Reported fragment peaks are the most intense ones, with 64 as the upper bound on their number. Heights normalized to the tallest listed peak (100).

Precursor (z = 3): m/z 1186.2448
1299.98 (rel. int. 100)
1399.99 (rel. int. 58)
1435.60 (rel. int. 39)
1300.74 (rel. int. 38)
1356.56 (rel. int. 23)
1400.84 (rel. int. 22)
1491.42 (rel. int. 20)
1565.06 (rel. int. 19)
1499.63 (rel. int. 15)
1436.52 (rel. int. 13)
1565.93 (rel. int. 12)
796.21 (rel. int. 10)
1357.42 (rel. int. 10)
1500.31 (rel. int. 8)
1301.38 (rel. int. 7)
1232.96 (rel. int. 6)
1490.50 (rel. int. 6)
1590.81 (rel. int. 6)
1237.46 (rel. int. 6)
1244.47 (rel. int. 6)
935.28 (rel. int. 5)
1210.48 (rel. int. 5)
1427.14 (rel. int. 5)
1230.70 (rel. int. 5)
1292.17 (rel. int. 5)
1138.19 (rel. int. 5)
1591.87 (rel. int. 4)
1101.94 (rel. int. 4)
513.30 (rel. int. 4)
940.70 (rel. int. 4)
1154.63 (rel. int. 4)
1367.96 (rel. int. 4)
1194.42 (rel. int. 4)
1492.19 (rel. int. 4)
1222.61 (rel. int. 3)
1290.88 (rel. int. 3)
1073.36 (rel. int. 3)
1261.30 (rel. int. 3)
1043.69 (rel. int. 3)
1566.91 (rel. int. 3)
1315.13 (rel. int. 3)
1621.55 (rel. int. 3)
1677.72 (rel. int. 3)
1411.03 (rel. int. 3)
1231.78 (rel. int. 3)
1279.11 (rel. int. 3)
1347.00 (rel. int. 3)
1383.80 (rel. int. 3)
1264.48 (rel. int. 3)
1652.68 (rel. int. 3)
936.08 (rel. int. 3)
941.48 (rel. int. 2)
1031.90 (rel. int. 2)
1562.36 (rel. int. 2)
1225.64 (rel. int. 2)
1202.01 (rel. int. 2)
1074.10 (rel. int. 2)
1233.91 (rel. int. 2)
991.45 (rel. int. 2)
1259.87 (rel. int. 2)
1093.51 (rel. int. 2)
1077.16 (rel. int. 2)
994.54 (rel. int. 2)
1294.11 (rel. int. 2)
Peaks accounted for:
  1299.98 y21(2+)
  1399.99 y23(2+)
  1435.60 y24(2+)
  1356.56 y22(2+)
  1565.06 y26(2+)
  1499.63 y25(2+)
  1138.19 y18(2+)
  1154.63 b11
  1202.01 y19(2+)
Proposed peptide: LNSIMQASLPVQEYLFMPFDQAHKQ(+0.98)YETAR
Confidence: 0.30
Could also be: LNSIMQASLPVQEYLFMPFDQ(+0.98)AHKQYETAR [0.25]; LNSIMQASLPVQ(+0.98)EYLFMPFDQAHKQYETAR [0.15]; something unlisted [0.30]
Same sequence; the site is what is uncertain.
Observed mass: 3555.713 Da

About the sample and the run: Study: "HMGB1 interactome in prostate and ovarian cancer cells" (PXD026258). The sample under study is from Homo sapiens. Experimental condition: strain: PC-3; material: cancer cells; treatment: anti-THOC5 immunoprecipitation. Proteolytic enzyme: trypsin. The measurements used LTQ Orbitrap Velos as the mass spectrometer and CID for fragmentation. Fragment masses are of low resolution, good to about 0.5 m/z.